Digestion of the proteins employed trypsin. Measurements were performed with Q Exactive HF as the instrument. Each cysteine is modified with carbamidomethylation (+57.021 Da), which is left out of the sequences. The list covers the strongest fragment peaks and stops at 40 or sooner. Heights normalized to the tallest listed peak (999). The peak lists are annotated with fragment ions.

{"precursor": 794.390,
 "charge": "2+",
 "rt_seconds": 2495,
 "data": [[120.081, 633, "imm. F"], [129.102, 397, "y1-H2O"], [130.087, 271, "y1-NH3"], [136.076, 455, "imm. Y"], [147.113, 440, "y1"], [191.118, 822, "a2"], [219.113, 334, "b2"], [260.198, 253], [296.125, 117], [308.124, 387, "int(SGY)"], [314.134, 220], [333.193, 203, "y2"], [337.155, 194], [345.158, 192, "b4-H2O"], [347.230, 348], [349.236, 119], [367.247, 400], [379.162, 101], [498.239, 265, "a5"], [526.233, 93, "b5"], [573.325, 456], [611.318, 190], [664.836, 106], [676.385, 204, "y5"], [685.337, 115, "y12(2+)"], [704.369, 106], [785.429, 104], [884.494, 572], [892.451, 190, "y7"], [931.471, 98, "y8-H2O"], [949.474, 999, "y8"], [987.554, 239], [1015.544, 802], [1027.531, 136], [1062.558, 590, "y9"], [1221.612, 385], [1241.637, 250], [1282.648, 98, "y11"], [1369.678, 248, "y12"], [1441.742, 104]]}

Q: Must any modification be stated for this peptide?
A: The answer is no.

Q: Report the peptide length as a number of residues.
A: The peptide is 14 residues long.

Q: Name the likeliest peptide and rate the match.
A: AFSGYLGTDQSKWK
Confidence in the match: highly likely, 90%

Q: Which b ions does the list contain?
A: b2 and b5.